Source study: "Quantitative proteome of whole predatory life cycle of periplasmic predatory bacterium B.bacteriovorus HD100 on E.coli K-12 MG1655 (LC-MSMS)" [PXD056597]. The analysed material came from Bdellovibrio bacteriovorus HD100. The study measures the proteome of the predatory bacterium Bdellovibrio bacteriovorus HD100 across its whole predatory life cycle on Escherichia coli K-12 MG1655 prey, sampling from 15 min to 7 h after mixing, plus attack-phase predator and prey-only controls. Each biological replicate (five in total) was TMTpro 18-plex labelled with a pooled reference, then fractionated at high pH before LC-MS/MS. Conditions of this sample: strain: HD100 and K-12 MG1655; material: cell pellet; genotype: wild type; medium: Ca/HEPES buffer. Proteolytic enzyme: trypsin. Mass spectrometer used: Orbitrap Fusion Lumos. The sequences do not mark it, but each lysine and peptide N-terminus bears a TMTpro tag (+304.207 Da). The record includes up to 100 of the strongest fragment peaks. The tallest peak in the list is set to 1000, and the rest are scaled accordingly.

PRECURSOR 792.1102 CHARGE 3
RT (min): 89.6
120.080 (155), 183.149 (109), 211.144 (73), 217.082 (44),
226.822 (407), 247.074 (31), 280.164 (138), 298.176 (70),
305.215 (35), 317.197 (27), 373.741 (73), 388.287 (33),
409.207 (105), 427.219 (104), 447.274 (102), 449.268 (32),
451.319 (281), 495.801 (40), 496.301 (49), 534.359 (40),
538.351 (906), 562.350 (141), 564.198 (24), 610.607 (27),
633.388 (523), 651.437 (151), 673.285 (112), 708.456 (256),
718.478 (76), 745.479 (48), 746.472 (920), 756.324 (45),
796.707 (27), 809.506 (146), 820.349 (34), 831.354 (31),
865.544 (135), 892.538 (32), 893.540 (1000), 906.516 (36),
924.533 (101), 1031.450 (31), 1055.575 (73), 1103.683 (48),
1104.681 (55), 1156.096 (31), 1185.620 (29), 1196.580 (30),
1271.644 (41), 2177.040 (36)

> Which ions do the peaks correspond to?
451.319 = y1, 538.351 = y2, 651.437 = y3, 708.456 = y4, 809.506 = y5, 924.533 = y6, 1055.575 = y7, 1271.644 = y9, 449.268 = b2, 562.350 = b3, 633.388 = b4, 746.472 = b5, 893.540 = b6, 1103.683 = b8, 906.516 = y6-H2O, 534.359 = a3, 718.478 = a5, 865.544 = a6, 183.149 = PL-CO internal, 211.144 = PL internal, 217.082 = SE internal, 247.074 = MD internal, 280.164 = PLS-H2O internal, 298.176 = PLS internal, 427.219 = PLSE internal, 673.285 = PLSEMD internal, 120.080 = immonium F, 305.215 = tag ion, 1104.681 = b8 isotope

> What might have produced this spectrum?
GSLALFPLSEMDTGISK 0.99

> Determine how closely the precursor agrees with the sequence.
Taking 792.1110 as the calculated m/z, the error equals -1.0 ppm.

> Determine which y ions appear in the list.
y1, y2, y3, y4, y5, y6, y7 and y9.